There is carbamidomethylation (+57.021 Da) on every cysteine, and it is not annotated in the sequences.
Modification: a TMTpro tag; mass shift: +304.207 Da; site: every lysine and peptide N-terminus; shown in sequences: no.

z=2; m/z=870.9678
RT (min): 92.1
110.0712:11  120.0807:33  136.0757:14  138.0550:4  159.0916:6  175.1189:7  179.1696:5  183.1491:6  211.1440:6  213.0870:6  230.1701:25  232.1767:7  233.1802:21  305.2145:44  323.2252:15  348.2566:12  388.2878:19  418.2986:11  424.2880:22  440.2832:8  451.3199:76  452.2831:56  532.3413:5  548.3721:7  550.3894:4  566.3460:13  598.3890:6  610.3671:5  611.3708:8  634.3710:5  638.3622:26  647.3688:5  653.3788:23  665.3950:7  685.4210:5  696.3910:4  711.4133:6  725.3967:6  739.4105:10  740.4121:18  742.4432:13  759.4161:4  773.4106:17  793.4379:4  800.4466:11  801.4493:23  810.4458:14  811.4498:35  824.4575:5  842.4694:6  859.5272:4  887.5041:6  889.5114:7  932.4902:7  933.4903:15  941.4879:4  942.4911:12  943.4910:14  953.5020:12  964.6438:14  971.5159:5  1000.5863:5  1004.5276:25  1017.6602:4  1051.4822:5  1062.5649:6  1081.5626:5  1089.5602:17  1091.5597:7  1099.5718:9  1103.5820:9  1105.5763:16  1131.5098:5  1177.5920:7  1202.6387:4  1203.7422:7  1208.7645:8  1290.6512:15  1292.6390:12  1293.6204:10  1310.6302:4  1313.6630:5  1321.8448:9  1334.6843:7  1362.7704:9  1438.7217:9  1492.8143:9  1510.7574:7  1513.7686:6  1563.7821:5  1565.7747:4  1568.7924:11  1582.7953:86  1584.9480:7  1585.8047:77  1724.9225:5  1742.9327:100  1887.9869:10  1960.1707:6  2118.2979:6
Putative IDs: {"FWTAMFSDK": "99%"}
Modifications: only the fixed ones | Monoisotopic mass: 1739.9202 Da | Mass error: +0.5 ppm | Intensity explained: 26% | Backbone bonds with an ion: 8 of 8 | Precursor neutral mass: 1739.921 Da | Residues whose order the peaks leave open: none
Fragment annotation: 451.3199 [y1], 566.3460 [y2], 653.3788 [y3], 800.4466 [y4], 1103.5820 [y7], 452.2831 [b1], 638.3622 [b2], 739.4105 [b3], 810.4458 [b4], 941.4879 [b5], 424.2880 [a1], 610.3671 [a2], 711.4133 [a3], 120.0807 [immonium F], 159.0916 [immonium W], 305.2145 [tag ion]

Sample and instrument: Origin (species): Rattus norvegicus. Conditions of this sample: material: hippocampus; time: aged (70 weeks old at start); tmt mix: ethanol gavage and water gavage rats; fraction: 24. Protease for the digest: trypsin. Mass spectrometer: Q Exactive HF.